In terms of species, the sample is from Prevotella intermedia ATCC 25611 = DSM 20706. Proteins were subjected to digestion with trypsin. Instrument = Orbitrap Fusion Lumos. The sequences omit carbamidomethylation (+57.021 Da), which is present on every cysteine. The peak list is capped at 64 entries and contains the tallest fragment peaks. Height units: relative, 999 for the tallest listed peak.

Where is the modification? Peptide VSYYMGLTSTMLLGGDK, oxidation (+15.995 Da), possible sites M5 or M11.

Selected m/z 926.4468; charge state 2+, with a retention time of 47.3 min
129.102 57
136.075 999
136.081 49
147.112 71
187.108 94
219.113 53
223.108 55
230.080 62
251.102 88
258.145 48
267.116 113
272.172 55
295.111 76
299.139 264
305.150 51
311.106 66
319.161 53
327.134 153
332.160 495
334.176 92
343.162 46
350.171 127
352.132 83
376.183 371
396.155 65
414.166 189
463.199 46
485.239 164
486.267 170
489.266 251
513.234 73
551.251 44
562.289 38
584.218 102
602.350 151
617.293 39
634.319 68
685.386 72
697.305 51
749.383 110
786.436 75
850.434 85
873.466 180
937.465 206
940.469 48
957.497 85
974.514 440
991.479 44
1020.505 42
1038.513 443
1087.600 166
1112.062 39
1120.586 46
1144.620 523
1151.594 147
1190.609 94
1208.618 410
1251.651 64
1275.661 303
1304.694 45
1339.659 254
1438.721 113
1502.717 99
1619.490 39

VSYYMGLTSTM[Oxidation]LLGGDK, modified at M11. y9 at 937.465, y10 at 1038.513 and y12 at 1208.618 can be matched with the modification on M11, but not with it on M5.

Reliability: 0.99
Assignments:
y1 147.112
y3 319.161
y4 376.183
y5 489.266
y6 602.350
y7 749.383
y8 850.434
y9 937.465
y10 1038.513
y11 1151.594
y12 1208.618
y13 1339.659
y14 1502.717
b2 187.108
b3 350.171
b4 513.234
y1-18 129.102
y7-64 685.386
y8-64 786.436
y9-64 873.466
y10-64 974.514
y10-18 1020.505
y11-64 1087.600
y12-64 1144.620
y12-18 1190.609
y13-64 1275.661
y14-64 1438.721
b3-18 332.160
a4 485.239
int(SY-28) 223.108
int(SY) 251.102
int(YM-28) 267.116
int(YM) 295.111
int(YY-28) 299.139
int(YY) 327.134
int(LGGD) 343.162
int(YMG) 352.132
int(SYY-18) 396.155
int(SYY) 414.166
immonium Y 136.075